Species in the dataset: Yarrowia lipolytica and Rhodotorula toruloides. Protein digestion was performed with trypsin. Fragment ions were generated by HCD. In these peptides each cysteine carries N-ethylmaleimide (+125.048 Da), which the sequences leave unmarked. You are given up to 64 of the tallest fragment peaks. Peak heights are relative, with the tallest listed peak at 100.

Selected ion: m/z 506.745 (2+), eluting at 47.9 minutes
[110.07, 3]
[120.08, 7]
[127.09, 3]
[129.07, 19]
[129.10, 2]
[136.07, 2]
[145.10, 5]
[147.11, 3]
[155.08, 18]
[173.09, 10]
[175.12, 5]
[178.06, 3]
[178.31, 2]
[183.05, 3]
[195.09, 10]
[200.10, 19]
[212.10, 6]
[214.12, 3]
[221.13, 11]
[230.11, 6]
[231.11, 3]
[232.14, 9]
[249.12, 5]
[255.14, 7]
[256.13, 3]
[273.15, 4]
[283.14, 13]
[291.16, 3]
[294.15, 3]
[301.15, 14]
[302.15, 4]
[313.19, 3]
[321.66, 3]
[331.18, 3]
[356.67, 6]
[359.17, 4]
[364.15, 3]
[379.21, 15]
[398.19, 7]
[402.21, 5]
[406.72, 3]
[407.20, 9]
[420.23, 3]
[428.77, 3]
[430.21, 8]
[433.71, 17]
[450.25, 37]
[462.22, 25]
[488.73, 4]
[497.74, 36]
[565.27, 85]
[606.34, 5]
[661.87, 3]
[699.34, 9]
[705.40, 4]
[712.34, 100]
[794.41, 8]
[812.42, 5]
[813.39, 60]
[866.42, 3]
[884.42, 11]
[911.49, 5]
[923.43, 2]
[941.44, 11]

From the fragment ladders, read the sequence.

Precursor record: m/z 506.745 | charge 2+ | neutral mass 1011.475 Da.

The y ions, taken from the C-terminus, build up from water plus a proton (19.018):
y1 175.12: +156.10 = R
y2 232.14: +57.02 = G
y3 379.21: +147.07 = F
y4 450.25: +71.04 = A
y5 565.27: +115.02 = D
y6 712.34: +147.07 = F
y7 813.39: +101.05 = T
y8 884.42: +71.03 = A
y9 941.44: +57.02 = G
From the final y ion to the full peptide (MH+): 71.04 = A

b series read N-terminus first; origin at a proton (1.007):
b(n) 129.07: +128.06 = a gap that fits Q, or A + G (order open)
b(n) 200.10: +71.03 = A
b(n) 301.15: +101.05 = T

So the match is AGATFDAFGR, and its mass works out to 1011.477 Da.

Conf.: near certain, 99%
Assignments: 120.08: imm(F); 129.07: b(2); 145.10: int AT-CO; 155.08: int AT-H2O; 173.09: int AT; 175.12: y(1); 200.10: b(3); 212.10: int GAT-H2O; 221.13: int TF-CO; 230.11: int GAT; 231.11: int TF-H2O; 232.14: y(2); 249.12: int TF; 273.15: a(4); 283.14: y(5)²⁺; 301.15: b(4); 356.67: y(6)²⁺; 364.15: int TFD; 379.21: y(3); 398.19: y(7)-H2O²⁺; 407.20: y(7)²⁺; 430.21: b(5)-H2O; 433.71: y(8)-H2O²⁺; 450.25: y(4); 462.22: y(9)-H2O²⁺; 497.74: prec-H2O²⁺; 565.27: y(5); 712.34: y(6); 813.39: y(7); 866.42: y(8)-H2O; 884.42: y(8); 923.43: y(9)-H2O; 941.44: y(9)